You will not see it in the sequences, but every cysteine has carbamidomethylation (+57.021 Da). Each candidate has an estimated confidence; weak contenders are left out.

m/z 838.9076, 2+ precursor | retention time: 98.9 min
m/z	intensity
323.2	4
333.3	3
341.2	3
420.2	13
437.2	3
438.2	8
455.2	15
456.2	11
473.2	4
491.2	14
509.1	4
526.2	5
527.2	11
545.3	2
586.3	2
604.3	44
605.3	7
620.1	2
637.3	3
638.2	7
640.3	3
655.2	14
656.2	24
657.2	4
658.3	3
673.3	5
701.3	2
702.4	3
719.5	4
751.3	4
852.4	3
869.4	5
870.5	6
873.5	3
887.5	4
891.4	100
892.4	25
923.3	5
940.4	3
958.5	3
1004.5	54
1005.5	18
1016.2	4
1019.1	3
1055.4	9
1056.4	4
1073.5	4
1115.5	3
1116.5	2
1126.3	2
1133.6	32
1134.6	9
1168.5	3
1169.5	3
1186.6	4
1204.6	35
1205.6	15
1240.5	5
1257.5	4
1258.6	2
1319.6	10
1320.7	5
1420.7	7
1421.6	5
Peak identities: y3 333.3, b4-NH3 341.2, y4 420.2, b5-H2O 455.2, y5 491.2, b6-H2O 526.2, b6-NH3 527.2, y6-H2O 586.3, y6 604.3, y6 13C 605.3, b7-H2O 655.2, b7-NH3 656.2, b7-NH3 13C 657.2, b7 673.3, y7-H2O 701.3, y7 719.5, b9-H2O 869.4, b9-NH3 870.5, y9-H2O 873.5, b9 887.5, y9 891.4, y9 13C 892.4, b10-H2O 940.4, b10 958.5, y10 1004.5, y10 13C 1005.5, b11-H2O 1055.4, b11 1073.5, y11-H2O 1115.5, y11 1133.6, y11 13C 1134.6, b12-H2O 1168.5, y12 1204.6, y12 13C 1205.6, b13-NH3 1240.5, b13 1257.5, b13 13C 1258.6, y13 1319.6, y13 13C 1320.7, y14 1420.7, y14 13C 1421.6
Leading candidate: QGATDAEITADLASASR (confidence 99%)
Modifications: none | Monoisotopic mass: 1675.8013 Da | Backbone bonds with an ion: 12 of 16 | Source protein: Alpha-amylase (B9G79_07785, A0A1Z3N7P8) | Residues: 398-414 | Taxon: Bdellovibrio bacteriovorus

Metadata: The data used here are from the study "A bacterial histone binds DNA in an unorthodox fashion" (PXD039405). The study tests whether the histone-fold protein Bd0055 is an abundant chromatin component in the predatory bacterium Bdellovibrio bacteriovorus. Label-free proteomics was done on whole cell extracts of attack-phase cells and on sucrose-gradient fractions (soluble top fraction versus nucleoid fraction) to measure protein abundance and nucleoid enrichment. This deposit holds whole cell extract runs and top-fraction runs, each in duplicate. Sample conditions: organism: Bdellovibrio bacteriovorus; material: cells; extract: sucrose gradient top fraction (soluble cytosolic proteins); method: LTQ Orbitrap Velos, CID, 120 min stepped gradient. The protein sample was treated with trypsin for digestion. Fragmentation = CID. MS2 resolution: low (0.5 m/z tolerance).